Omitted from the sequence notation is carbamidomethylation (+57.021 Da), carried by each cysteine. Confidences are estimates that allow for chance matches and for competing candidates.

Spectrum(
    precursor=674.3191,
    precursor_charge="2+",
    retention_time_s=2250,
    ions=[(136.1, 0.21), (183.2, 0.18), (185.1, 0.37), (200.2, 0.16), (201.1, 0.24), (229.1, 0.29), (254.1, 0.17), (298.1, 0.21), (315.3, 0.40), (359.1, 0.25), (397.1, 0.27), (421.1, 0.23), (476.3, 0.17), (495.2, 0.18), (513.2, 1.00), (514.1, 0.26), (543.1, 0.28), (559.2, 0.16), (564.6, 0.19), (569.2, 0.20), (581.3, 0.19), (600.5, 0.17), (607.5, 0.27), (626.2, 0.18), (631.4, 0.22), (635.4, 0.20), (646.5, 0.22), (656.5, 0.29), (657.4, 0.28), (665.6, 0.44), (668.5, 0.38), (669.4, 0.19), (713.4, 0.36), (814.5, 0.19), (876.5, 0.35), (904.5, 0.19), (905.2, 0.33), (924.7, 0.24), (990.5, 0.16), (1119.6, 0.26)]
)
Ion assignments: [(315.3, "y2 +CK[Label:13C(6)15N(2)]"), (513.2, "y4 +PT"), (626.2, "y5 +L"), (713.4, "y6 +S"), (876.5, "y7 +Y"), (990.5, "y8 +N"), (1119.6, "y9 +E"), (229.1, "b2 +ID"), (635.4, "b5 +ENY"), (298.1, "y2-NH3"), (495.2, "y4-H2O"), (201.1, "a2"), (904.5, "a8"), (665.6, "precursor-H2O²⁺"), (136.1, "imm(Y)"), (514.1, "y4 M+1")]
Best candidate: IDENYSLPTCK[Label:13C(6)15N(2)], very strong, 99%
Modified residues: a heavy SILAC label on K11
Elemental formula: C51[13C]6H90N12[15N]2O21S
Monoisotopic mass: 1346.6268 Da
Precursor mass error: -2.3 ppm
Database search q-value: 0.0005
Organism: Homo sapiens
Order taken from the database: I1-D2, P8-T9, C10-K11

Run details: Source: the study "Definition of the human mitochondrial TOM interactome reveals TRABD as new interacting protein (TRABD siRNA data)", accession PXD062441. Sampled organism(s): Homo sapiens. Recorded for this sample: strain: HEK293 Flp-In T-REx; material: whole cell lysate; medium: SILAC DMEM high glucose with 10% dialyzed FBS; time: 72 h after siRNA transfection; silac mix: TRABD siRNA versus non-targeting siRNA. The peptides result from digestion with trypsin. The spectra come from Orbitrap Ascend, and fragmentation was by HCD. Fragment m/z values are accurate only to about 0.5.